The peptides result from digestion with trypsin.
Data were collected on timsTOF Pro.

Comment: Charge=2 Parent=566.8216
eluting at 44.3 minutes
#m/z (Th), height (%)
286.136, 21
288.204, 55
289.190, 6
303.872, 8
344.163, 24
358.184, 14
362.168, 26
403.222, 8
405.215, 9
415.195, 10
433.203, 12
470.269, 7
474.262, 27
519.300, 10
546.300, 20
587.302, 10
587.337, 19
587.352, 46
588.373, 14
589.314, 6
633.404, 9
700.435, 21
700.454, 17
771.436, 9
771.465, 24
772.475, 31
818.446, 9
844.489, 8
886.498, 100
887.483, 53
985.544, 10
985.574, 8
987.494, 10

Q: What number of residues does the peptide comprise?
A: A total of 10 residues.

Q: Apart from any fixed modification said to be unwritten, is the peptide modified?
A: None.

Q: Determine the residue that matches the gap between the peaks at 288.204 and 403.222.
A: Measured gap 115.018 versus residue mass 115.027: a match to aspartate (D).

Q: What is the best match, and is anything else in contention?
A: FVDAIIADIR
P(correct): 99%
Not ruled out: none found

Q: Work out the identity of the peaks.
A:
y2	288.204
b3-H2O	344.163
b3	362.168
y3	403.222
a4	405.215
b4-H2O	415.195
b4	433.203
y4	474.262
b5	546.300
y5	587.352
y6	700.435
y7	771.465
y8	886.498
y9	985.574

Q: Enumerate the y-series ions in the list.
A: y2, y3, y4, y5, y6, y7, y8 and y9.

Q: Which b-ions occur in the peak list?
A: b3, b4 and b5.

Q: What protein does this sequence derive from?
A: Zn-dependent hydrolase, glyoxalase II family (CCNA_00483, A0A0H3C6Y7), residues 49 to 58.

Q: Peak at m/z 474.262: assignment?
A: m/z 474.262 is due to y4, that is, the last 4 residues (ADIR), charge 1+.